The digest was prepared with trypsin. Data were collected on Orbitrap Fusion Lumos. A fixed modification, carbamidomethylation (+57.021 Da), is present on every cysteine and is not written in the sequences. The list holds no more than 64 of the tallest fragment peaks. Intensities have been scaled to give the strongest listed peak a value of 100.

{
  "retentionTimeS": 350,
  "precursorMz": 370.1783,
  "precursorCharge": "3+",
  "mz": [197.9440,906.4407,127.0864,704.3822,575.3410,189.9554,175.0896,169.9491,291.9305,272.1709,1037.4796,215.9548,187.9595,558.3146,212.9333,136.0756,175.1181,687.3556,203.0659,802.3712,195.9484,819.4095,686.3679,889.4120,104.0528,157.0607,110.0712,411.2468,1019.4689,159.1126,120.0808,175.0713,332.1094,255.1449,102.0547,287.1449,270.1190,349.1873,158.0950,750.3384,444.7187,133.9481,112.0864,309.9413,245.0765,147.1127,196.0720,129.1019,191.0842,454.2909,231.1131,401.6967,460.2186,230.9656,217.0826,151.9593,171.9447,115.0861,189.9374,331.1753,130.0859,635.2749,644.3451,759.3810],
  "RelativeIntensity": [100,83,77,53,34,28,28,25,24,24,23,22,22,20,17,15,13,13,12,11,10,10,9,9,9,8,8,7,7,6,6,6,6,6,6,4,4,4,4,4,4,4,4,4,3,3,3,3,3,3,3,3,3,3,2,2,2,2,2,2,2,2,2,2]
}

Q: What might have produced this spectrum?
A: AMSDEFRPR
Match confidence: 0.99

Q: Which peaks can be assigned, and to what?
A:
102.0547  E immonium
104.0528  M immonium
112.0864  R-17 immonium
120.0808  F immonium
175.0713  int(SD-28)
175.0896  a2
175.1181  y1
203.0659  int(SD)
217.0826  int(DE-28)
245.0765  int(DE)
255.1449  y2-17
272.1709  y2
332.1094  int(SDE)
401.6967  y6-17(2+)
411.2468  y3-17
444.7187  y7-18(2+)
558.3146  y4-17
575.3410  y4
686.3679  y5-18
687.3556  y5-17
704.3822  y5
819.4095  y6
889.4120  y7-17
906.4407  y7
1019.4689  y8-18
1037.4796  y8

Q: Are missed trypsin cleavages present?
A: None were missed.

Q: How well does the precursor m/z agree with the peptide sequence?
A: We calculate m/z 370.1783, so the error is -0.1 ppm.

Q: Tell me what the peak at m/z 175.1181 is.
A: m/z 175.1181 is identified as y1, representing the last residue (R), charge 1+.